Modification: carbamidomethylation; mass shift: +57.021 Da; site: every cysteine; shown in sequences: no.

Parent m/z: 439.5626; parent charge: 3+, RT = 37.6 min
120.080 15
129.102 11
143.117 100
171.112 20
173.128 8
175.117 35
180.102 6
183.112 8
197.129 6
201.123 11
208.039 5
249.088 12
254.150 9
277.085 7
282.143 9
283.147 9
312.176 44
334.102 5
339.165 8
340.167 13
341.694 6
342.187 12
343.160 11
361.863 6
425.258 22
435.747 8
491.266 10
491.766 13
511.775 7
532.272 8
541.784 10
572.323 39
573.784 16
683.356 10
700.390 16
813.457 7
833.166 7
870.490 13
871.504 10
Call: GLM(ox)EGLQFIHR
How sure: 99%
Not ruled out: none close
Molecular formula: C58H93N17O16S
Monoisotopic mass: 1315.6707 Da
Precursor mass error: -3.6 ppm
Protein match: Protein kinase domain-containing protein (CELE_F52B5.2, Q20643)
Location: 120-130
Peak identities: 120.080: immonium F, 143.117: a2, 171.112: b2, 175.117: y1, 249.088: int. M(ox)E-CO, 254.150: b3-CH4SO, 277.085: int. M(ox)E, 312.176: y2, 334.102: int. M(ox)EG, 342.187: y5-NH3²⁺, 425.258: y3, 435.747: y7²⁺, 491.266: y8-H2O²⁺, 541.784: y9-CH4SO²⁺, 572.323: y4, 573.784: y9²⁺, 683.356: y5-NH3, 700.390: y5, 813.457: y6, 870.490: y7

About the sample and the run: The origin of the sample is Caenorhabditis elegans. Experimental condition: material: embryos; treatment: heat stress (26 °C); extract: GFP-Trap immunoprecipitation. The proteins underwent trypsin digestion. Instrument: Orbitrap Exploris 480; fragmentation: HCD.